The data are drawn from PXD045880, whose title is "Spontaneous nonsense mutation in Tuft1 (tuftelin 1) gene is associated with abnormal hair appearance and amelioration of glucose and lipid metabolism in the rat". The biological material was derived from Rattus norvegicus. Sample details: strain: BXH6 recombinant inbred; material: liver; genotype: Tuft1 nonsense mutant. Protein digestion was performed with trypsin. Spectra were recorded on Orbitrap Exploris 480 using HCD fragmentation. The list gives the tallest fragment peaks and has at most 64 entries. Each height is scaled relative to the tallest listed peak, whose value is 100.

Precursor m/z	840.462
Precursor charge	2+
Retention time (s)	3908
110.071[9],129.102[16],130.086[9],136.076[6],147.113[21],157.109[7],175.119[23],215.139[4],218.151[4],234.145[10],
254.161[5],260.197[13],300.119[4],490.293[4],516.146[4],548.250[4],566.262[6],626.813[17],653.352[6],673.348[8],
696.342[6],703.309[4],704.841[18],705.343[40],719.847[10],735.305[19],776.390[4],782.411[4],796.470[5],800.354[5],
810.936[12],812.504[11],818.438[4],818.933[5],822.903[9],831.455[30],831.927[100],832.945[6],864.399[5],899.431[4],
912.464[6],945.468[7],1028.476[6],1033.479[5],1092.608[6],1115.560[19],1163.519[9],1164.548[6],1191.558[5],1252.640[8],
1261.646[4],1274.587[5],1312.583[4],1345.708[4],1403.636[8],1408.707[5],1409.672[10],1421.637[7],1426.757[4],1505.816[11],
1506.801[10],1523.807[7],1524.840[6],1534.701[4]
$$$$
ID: RPAPEELTVVLGQDR
P(correct): 0.90
Also possible: none found
PTMs: none
Elemental formula: C72H122N22O24
Theoretical neutral mass: 1678.9002 Da
Explained intensity: 13%
Bond coverage: 4 of 14
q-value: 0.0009
From protein: Coagulation factor XII (F12, D3ZTE0)
Species: Rattus norvegicus
Neutral mass: 1678.909 Da
Order not fixed by the main ion series: A3-V10, L11-D14
Assignments: y1-H2O+ = 157.109; y1+ = 175.119; b2+ = 254.161; b7-NH3+ = 776.390; prec-H2O++ = 831.455; b10+ = 1092.608; y13+ = 1426.757; y14+ = 1523.807